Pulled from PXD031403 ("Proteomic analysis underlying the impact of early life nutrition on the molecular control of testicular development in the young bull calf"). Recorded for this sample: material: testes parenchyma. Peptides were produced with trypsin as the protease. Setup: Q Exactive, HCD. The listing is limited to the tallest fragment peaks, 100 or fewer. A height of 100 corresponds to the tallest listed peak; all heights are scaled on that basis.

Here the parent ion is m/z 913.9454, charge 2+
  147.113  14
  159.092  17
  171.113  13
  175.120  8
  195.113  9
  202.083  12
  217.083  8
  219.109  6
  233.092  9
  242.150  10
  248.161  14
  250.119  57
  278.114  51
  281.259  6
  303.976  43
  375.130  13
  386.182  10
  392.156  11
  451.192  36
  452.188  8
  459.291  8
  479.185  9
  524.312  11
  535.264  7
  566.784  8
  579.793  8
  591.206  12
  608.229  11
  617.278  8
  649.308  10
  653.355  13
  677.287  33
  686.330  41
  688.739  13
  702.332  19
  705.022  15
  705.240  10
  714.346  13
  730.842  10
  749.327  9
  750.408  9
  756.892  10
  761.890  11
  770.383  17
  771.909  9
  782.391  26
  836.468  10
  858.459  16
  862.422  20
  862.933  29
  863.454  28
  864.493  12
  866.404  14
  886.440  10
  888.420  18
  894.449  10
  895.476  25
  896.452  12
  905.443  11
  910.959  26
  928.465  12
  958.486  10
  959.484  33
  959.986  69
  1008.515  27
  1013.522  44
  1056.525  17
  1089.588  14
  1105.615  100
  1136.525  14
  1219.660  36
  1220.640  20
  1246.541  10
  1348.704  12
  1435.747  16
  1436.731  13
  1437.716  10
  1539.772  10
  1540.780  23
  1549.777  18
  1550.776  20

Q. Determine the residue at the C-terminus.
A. K = lysine.

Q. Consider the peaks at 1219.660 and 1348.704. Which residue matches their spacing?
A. A gap of 129.044 fits glutamate (E), residue mass 129.043.

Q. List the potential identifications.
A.
1. NYNSENPIIEEYLTK - firm, 99%

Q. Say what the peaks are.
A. y1 = 147.113, y2 = 248.161, a2 = 250.119, b2 = 278.114, b3-NH3 = 375.130, b3 = 392.156, a4 = 451.192, b4 = 479.185, y4 = 524.312, b5-NH3 = 591.206, b5 = 608.229, y5 = 653.355, b6-NH3 = 705.240, y6 = 782.391, y7 = 895.476, precursor-NH3++ = 905.443, y9 = 1105.615, y10 = 1219.660, y11 = 1348.704, y12 = 1435.747, y13 = 1549.777, y13 isotope = 1550.776

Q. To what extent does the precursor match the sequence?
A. The m/z should be 913.9440 in theory, so the error is +1.6 ppm.

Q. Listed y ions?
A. y1, y2, y4, y5, y6, y7, y9, y10, y11, y12 and y13.

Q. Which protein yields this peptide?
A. 2'-5' oligoadenylate synthase (OAS1Y, F1MV66), residues 275 to 289 (shared; other genes: 1).